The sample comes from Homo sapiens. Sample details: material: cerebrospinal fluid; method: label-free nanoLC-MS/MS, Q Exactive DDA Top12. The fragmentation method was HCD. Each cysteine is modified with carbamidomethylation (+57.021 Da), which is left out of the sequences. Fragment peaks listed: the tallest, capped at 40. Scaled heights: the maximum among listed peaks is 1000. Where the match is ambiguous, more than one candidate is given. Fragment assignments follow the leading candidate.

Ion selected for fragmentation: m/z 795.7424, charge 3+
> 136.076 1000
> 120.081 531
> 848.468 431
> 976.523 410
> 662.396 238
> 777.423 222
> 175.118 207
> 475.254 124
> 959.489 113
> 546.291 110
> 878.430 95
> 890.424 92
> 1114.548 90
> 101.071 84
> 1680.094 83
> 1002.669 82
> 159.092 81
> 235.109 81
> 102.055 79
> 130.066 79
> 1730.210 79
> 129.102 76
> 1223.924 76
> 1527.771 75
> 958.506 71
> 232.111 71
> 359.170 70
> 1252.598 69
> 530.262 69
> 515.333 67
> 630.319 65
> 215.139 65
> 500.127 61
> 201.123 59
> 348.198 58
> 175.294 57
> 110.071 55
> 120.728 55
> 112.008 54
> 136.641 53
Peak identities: a1 at 101.071 | Imm-E at 102.055 | Imm-F at 120.081 | Imm-Y at 136.076 | y1 at 175.118 | b3-H2O at 359.170 | y4 at 515.333 | b5-NH3 at 530.262 | y5 at 662.396 | y6 at 777.423 | y7 at 848.468 | b8 at 890.424 | y8-H2O at 958.506 | y8-NH3 at 959.489 | y8 at 976.523 | b10-H2O at 1114.548
Proposed peptide: QTFLGLDDLEYLQADFNLLR with an M+1 precursor, probability 90%
Modifications: none; Molecular formula: C109H166N26O34; Matched intensity: 68%; Backbone bonds with an ion: 7 of 19; Protein: SLIT and NTRK-like protein 1 (SLITRK1, Q96PX8); Position in protein: 124-143; Neutral mass: 2384.205 Da (M+1 peak)